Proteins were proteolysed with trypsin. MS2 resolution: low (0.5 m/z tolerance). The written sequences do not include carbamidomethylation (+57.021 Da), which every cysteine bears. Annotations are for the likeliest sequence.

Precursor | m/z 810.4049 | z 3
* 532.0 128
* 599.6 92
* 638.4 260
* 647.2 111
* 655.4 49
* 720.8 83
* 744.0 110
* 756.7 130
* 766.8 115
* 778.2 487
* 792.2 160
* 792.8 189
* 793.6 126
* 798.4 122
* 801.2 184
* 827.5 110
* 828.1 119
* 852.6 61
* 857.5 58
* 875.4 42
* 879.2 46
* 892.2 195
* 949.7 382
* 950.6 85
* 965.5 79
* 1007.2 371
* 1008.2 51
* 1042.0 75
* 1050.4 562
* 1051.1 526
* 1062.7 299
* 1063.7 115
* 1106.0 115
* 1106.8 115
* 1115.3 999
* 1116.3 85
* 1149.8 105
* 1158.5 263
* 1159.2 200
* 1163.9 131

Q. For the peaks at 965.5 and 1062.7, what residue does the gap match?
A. Delta = 97.2; match: proline (P) (residue mass 97.1).

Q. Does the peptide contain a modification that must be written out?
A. Yes. What should be reported: a heavy SILAC label on K12 and a heavy SILAC label on K21.

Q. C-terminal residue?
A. Lysine, i.e. K.

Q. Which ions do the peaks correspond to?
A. y9(2+) or b5 (532.0); y5 (638.4); b6 (647.2); y12(2+) (720.8); y19(3+) (744.0); y13(2+) (778.2); y14(2+) (827.5); y7 (852.6); b8-H2O (857.5); b8 (875.4); y15(2+) (892.2); y16(2+) (949.7); y8 (965.5); y17(2+) (1007.2); y18(2+) (1050.4); y9 (1062.7); y9 M+1 (1063.7); y19(2+) (1115.3); y20(2+) (1158.5)

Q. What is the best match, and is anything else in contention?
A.
  LSESDDEVNNQK(+8)PLTLPEEQK(+8): 0.99

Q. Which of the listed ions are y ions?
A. y5, y7, y8, y9, y12, y13, y14, y15, y16, y17, y18, y19 and y20.